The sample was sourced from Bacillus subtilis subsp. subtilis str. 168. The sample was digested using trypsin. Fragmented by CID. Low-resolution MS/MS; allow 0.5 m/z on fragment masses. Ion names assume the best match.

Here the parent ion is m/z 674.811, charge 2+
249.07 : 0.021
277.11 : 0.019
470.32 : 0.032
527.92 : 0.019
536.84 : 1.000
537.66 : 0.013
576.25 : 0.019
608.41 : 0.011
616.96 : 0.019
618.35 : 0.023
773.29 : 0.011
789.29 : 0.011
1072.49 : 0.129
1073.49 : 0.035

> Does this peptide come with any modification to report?
No, none to report.

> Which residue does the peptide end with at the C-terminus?
That is aspartate (D).

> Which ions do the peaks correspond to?
- y2 +DD, 249.07
- y6, 576.25
- y8 +NV, 789.29
- y11 +PGE, 1072.49
- y11++, 536.84
- y12++ +Y, 618.35
- b2 +IY, 277.11
- b7, 773.29
- y11 M+1, 1073.49

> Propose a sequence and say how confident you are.
IYPGENVGRGGDD 0.99

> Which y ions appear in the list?
y2, y6, y8, y11 and y12.

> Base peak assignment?
mz=536.84; ion=y11++; description=the last 11 residues (PGENVGRGGDD), charge 2+

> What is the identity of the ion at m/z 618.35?
The peak at m/z 618.35 is y12++: the last 12 residues (YPGENVGRGGDD), charge 2+.

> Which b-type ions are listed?
b2 and b7.